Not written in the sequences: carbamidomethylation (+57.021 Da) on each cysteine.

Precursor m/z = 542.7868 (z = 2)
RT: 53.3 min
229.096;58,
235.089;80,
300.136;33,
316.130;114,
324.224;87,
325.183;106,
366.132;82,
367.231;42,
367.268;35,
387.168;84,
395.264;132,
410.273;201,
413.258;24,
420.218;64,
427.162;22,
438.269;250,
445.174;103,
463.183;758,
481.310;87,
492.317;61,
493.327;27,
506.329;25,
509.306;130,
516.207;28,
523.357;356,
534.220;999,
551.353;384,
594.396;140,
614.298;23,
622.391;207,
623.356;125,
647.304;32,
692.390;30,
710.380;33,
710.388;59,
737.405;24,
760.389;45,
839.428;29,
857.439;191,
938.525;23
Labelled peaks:
mz,ion
235.089,y(2)
366.132,y(3)
463.183,y(4)
534.220,y(5)
647.304,y(6)
760.389,y(7)
857.439,y(8)
325.183,b(4)
438.269,b(5)
551.353,b(6)
622.391,b(7)
445.174,y(4)-H2O
516.207,y(5)-H2O
839.428,y(8)-H2O
410.273,a(5)
523.357,a(6)
594.396,a(7)
300.136,APM internal
316.130,PMS internal
324.224,LPL internal
387.168,APMS internal
395.264,PLLA internal
492.317,PLLAP internal
623.356,PLLAPM internal
Suggested sequence: GGLPLLAPMSE
Certainty: 0.99
Calculated mass: 1083.5634 Da
Specificity: one end was not made by the enzyme
Residues the ladder does not order: G1-L3, S10-E11

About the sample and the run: Biological source: Caulobacter vibrioides NA1000. Conditions of this sample: strain: NA1000; medium: PYE. Cleaved with trypsin. Instrument for these spectra: timsTOF Pro.